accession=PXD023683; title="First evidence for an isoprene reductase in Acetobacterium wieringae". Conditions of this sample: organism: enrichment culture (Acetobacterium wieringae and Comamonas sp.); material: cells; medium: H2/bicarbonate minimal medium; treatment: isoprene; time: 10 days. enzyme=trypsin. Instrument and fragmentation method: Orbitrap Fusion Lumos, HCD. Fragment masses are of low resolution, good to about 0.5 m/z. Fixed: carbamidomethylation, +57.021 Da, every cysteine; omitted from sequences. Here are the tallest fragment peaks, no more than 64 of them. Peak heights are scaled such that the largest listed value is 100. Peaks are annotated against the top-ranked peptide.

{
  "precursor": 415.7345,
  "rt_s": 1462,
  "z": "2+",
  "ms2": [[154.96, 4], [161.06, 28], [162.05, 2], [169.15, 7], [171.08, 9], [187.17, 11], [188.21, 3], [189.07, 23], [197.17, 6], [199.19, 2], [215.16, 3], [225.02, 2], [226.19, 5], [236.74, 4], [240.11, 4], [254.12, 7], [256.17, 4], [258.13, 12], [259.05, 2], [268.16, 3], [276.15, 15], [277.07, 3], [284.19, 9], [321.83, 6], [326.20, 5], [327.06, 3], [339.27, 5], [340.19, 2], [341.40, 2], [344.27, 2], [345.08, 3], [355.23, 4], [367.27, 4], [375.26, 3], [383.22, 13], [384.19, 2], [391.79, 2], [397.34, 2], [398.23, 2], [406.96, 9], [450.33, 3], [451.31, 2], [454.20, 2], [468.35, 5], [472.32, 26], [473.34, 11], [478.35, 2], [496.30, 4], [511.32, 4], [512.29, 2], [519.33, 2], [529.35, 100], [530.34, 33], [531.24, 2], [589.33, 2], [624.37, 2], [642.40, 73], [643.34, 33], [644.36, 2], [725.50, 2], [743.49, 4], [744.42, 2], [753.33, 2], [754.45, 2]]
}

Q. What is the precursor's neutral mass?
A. 829.454 Da = 2 × (m/z − 1.00728).

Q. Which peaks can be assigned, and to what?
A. y2+ (276.15); y3+ (375.26); y4+ (472.32); y5+ (529.35); y6+ (642.40); y7+ (743.49); b2+ (189.07); y2-H2O+ (258.13); y4-H2O+ (454.20); y5-H2O+ (511.32); y6-H2O+ (624.37); b2-H2O+ (171.08); b3-H2O+ (284.19); a2+ (161.06); p-H2O++ (406.96); y4+ isotope (473.34); y5+ isotope (530.34); y6+ isotope (643.34); y7+ isotope (744.42)

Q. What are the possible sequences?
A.
1. STIGPVEK	99%